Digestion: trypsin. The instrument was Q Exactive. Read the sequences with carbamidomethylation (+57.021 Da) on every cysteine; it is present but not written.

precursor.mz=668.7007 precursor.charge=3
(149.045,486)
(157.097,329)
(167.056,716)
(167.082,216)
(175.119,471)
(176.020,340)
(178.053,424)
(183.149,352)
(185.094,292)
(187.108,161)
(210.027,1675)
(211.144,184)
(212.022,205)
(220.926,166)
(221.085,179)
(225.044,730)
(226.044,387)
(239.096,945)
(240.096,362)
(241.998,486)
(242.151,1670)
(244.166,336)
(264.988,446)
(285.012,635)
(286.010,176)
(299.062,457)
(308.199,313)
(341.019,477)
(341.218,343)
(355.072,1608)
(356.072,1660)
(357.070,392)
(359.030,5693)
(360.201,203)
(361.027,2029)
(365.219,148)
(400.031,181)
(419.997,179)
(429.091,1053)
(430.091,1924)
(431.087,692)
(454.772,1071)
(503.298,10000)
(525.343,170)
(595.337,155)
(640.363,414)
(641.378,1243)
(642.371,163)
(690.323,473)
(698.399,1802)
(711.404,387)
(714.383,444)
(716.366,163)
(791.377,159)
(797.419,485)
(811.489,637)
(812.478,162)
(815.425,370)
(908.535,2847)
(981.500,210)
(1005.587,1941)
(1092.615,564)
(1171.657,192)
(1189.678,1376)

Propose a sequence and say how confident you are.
{"LQVSAGSATPSPPIGPALGQR": "99%"}

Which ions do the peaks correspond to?
157.097: internal PS-CO; 167.082: internal PS-H2O; 175.119: y1; 183.149: internal PI-CO; 185.094: internal PS; 187.108: internal VS; 211.144: internal PI; 242.151: b2; 308.199: internal PPI; 341.218: b3; 360.201: y3; 365.219: internal PPIG; 454.772: y9²⁺; 503.298: y10²⁺; 595.337: y12²⁺; 641.378: y6; 698.399: y7; 714.383: b8; 797.419: b9-H2O; 811.489: y8; 815.425: b9; 908.535: y9; 981.500: b11-H2O; 1005.587: y10; 1092.615: y11; 1171.657: y12-H2O; 1189.678: y12

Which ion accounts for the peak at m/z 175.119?
m/z 175.119 corresponds to y1, i.e. the last residue (R), charge 1+.

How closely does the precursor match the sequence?
The mass error is +0.1 ppm, as the calculated m/z is 668.7006.

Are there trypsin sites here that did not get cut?
No site was missed.